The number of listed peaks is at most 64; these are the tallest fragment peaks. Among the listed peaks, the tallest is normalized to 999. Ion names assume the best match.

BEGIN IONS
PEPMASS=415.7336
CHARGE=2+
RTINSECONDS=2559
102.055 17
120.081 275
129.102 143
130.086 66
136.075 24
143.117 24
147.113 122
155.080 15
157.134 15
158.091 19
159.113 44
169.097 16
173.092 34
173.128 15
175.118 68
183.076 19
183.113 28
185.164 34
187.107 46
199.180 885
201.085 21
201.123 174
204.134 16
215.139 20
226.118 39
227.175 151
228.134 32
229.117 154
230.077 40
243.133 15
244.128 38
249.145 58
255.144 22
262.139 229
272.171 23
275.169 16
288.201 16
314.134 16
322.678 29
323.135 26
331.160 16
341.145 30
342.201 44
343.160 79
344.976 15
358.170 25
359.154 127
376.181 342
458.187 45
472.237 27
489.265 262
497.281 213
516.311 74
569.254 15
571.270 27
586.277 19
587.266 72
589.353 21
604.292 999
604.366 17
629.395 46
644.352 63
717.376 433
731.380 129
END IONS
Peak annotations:
y1 147.113
y2 262.139
y3 376.181
y4 489.265
y5 604.292
y6 717.376
b2 227.175
b3 342.201
y1-H2O 129.102
y1-NH3 130.086
y2-H2O 244.128
y3-H2O 358.170
y3-NH3 359.154
y4-NH3 472.237
y5-H2O 586.277
y5-NH3 587.266
a2 199.180
LD-CO internal 201.123
IN internal 228.134
LD internal 229.117
ND internal 230.077
DIN internal 343.160
DIND internal 458.187
Candidate sequences:
1) LLDINDK (0.99)
Modified residues: none
Molecular formula: C36H63N9O13
Calculated mass: 829.4545 Da
Mass error: -2.3 ppm
Share of listed intensity explained: 73%
Bond coverage: 6 of 6
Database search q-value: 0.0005
From protein: Uncharacterized protein (AXG93_2931s1250, A0A176VX81)
Location: 349-355
Species: Marchantia polymorpha
Observed mass: 829.453 Da

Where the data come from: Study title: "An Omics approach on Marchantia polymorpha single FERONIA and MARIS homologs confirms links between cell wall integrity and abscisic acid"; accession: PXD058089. The sample originates from Marchantia polymorpha. Recorded for this sample: run type: fraction series; material: thallus with rhizoids; pooled conditions: Tak-1, Tak-2, Mpfer-1, Mpmri-1; extract: strong cation exchange fractionation; fraction: SCX fraction 5. The enzyme used for digestion was trypsin. Tandem mass spectra were obtained on Q Exactive Plus by means of HCD fragmentation.